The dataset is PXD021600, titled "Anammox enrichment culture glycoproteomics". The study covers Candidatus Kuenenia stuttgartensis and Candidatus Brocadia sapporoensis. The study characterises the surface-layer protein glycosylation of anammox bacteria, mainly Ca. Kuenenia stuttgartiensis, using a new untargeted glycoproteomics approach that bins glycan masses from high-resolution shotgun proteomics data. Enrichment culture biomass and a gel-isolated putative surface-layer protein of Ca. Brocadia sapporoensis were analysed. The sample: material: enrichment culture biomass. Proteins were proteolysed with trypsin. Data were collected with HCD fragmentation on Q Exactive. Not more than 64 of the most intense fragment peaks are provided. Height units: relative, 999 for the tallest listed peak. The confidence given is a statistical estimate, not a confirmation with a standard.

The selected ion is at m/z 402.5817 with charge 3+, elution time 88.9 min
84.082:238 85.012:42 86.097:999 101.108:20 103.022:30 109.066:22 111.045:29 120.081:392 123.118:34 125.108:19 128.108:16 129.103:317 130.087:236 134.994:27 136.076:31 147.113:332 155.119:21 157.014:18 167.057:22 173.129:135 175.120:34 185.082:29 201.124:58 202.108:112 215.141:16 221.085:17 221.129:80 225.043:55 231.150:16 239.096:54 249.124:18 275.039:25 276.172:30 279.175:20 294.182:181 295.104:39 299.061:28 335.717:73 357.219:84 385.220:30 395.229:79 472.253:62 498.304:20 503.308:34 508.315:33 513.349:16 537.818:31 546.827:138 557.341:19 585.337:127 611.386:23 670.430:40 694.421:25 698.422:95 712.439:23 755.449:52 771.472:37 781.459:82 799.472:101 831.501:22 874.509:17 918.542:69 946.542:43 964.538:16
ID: LSIRDILTFK (99%)
Modified residues: none
Elemental formula: C56H96N14O15
Calculated mass: 1204.7180 Da
Error: +4.4 ppm
Explained intensity: 73%
Bond coverage: 7 of 9
From protein: Formate--tetrahydrofolate ligase (ftsH, Q1PUK7)
Species: Kuenenia stuttgartiensis
Neutral mass: 1204.723 Da
Order taken from the database: I3-D5
Annotation:
84.082 imm K-NH3
86.097 imm L/I
101.108 imm K
120.081 imm F
129.103 y(1)-H2O
130.087 y(1)-NH3
147.113 y(1)
173.129 a(2)
201.124 b(2)
215.141 int LT
221.129 int TF-CO
249.124 int TF
276.172 y(2)-H2O
294.182 y(2)
385.220 int IRD
395.229 y(3)
472.253 int SIRD
498.304 int IRDI
503.308 y(8)²⁺
508.315 y(4)
537.818 y(9)-H2O²⁺
546.827 y(9)²⁺
557.341 a(5)
585.337 b(5)
670.430 a(6)
698.422 b(6)
874.509 y(7)-H2O